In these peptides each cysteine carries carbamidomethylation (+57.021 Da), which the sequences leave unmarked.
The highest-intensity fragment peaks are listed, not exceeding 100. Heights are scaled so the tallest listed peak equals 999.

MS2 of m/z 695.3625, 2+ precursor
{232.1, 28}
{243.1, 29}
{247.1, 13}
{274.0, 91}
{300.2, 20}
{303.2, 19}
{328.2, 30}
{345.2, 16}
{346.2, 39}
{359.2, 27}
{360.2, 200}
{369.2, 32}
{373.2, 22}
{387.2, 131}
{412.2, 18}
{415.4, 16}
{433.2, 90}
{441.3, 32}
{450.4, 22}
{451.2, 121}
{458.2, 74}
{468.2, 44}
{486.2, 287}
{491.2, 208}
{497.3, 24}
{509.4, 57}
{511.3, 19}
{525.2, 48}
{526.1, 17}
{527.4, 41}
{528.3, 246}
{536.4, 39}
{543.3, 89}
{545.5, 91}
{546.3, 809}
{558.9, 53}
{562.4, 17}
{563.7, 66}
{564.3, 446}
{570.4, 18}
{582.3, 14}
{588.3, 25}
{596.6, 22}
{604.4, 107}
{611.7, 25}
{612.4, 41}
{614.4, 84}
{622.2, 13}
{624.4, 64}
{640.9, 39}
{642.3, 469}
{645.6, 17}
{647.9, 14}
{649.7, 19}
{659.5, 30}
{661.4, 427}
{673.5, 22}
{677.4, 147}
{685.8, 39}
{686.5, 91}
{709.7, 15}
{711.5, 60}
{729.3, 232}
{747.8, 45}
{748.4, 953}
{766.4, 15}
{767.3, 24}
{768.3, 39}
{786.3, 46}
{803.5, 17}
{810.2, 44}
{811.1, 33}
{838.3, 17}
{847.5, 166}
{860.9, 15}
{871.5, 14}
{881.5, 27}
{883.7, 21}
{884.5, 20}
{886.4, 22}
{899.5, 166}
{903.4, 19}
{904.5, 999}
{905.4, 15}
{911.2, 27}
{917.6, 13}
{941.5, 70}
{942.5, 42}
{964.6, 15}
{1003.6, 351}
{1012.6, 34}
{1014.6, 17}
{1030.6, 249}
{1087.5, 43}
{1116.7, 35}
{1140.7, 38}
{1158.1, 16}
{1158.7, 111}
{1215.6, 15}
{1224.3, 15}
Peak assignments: 232.1 is y2+ | 303.2 is y3+ | 360.2 is y4+ | 491.2 is y5+ | 604.4 is y6+ | 661.4 is y7+ | 748.4 is y8+ | 847.5 is y9+ | 904.5 is y10+ | 1003.6 is y11+ | 1116.7 is y12+ | 558.9 is y12++ | 274.0 is b3+ | 387.2 is b4+ | 486.2 is b5+ | 543.3 is b6+ | 642.3 is b7+ | 729.3 is b8+ | 786.3 is b9+ | 899.5 is b10+ | 1030.6 is b11+ | 1087.5 is b12+ | 1158.7 is b13+ | 1215.6 is b14+ | 369.2 is b4-H2O+ | 468.2 is b5-H2O+ | 525.2 is b6-H2O+ | 624.4 is b7-H2O+ | 711.5 is b8-H2O+ | 768.3 is b9-H2O+ | 881.5 is b10-H2O+ | 1012.6 is b11-H2O+ | 1140.7 is b13-H2O+ | 359.2 is a4+ | 458.2 is a5+ | 614.4 is a7+ or y13-H2O++ | 686.5 is precursor-H2O++ | 526.1 is b6-H2O+ isotope | 905.4 is y10+ isotope
First choice: SGEIVGVSGLMGAGR, very strong
Mods: none | Molecular formula: C57H100N18O20S | Calculated mass: 1388.7082 Da | Matched intensity: 65% | From protein: Ribose import ATP-binding protein RbsA (rbsA, P36947) | Organism: Bacillus subtilis | Precursor neutral mass: 1388.710 Da | Order not shown by the fragments: S1-E3

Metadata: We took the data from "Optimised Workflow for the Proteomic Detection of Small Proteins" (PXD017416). This sample is of Bacillus subtilis subsp. subtilis str. 168 origin. Conditions of this sample: strain: 168 trp+; material: cells; extract: trypsin digest; method: LTQ Orbitrap Elite, CID. Cleavage enzyme: trypsin. The fragmentation method was CID. Low-resolution MS/MS; allow 0.5 m/z on fragment masses.